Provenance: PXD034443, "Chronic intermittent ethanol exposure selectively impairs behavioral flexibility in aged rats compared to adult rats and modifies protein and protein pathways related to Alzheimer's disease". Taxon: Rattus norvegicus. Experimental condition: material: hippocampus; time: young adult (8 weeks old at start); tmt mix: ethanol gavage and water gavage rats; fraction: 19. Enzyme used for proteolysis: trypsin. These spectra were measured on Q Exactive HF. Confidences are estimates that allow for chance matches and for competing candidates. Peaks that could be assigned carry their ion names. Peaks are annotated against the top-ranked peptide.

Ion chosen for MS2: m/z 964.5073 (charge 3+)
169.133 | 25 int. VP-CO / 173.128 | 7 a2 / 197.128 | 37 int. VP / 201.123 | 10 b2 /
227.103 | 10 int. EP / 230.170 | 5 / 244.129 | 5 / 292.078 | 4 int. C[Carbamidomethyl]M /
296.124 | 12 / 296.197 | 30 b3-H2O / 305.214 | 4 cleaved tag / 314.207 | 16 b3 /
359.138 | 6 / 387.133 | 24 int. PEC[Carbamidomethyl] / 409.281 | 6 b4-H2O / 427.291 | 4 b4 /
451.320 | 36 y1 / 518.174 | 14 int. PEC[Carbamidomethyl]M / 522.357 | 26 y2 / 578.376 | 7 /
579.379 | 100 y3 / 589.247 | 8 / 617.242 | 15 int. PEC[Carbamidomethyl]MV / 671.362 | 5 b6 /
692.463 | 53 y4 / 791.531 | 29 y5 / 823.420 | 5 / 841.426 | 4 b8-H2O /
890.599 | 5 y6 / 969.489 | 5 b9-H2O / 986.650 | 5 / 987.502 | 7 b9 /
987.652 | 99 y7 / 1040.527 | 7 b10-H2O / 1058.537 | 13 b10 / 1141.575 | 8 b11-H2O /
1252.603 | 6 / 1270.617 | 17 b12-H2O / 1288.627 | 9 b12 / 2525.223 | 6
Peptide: SILIDESTQATEPEC[Carbamidomethyl]MVPVVLGAK[TMTpro], probability 0.99
Monoisotopic mass: 2890.4992 Da
Precursor mass error: +0.3 ppm
Matched intensity: 91%
Source protein: Regulator of nonsense transcripts 1 (Upf1, A0A0U1RS25)
Residues: 638-661
Residues the ladder does not order: S1-I2, D5-E6, S7-Q9, T11-E12, P13-V17